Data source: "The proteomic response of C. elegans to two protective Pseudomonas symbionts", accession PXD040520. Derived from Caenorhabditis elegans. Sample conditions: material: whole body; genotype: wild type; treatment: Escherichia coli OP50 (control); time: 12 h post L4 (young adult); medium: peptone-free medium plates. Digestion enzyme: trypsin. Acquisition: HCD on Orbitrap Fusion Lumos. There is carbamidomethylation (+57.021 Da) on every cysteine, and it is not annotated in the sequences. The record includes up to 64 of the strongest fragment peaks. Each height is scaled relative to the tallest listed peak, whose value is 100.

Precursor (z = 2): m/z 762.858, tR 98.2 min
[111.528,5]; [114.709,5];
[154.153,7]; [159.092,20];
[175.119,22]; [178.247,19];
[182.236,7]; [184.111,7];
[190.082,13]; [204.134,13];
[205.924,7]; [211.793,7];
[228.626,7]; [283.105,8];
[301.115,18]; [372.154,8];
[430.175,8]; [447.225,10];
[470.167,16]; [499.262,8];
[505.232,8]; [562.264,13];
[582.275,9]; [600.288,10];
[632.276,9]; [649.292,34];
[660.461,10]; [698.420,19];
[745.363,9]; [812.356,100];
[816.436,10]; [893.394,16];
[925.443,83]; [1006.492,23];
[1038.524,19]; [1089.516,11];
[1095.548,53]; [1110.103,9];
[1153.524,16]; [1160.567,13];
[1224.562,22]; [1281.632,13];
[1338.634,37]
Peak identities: y(1) +R = 175.119 | y(4) +SQD = 505.232 | y(5) +G = 562.264 | y(6) +S = 649.292 | y(7) +Y = 812.356 | y(8) +I = 925.443 | y(9) +L = 1038.524 | y(10) +G = 1095.548 | y(12) +GE = 1281.632 | y(13) +G = 1338.634 | b(4) = 430.175 | b(6) +GL = 600.288 | y(6)-NH3 = 632.276 | b(6)-H2O = 582.275 | b(11)-H2O = 1089.516 | int(GGEG) = 301.115 | imm W = 159.092
Best candidate: WGGEGLIYSGSQDR (confidence 99%)
PTMs: none | Monoisotopic mass: 1523.7005 Da | Share of listed intensity explained: 62% | Cleavages seen: 10 of 13 | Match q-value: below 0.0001 | Source protein: NLE domain-containing protein (gldi-1, Q9TYV3) | Residues the ladder does not order: G3-E4, S11-D13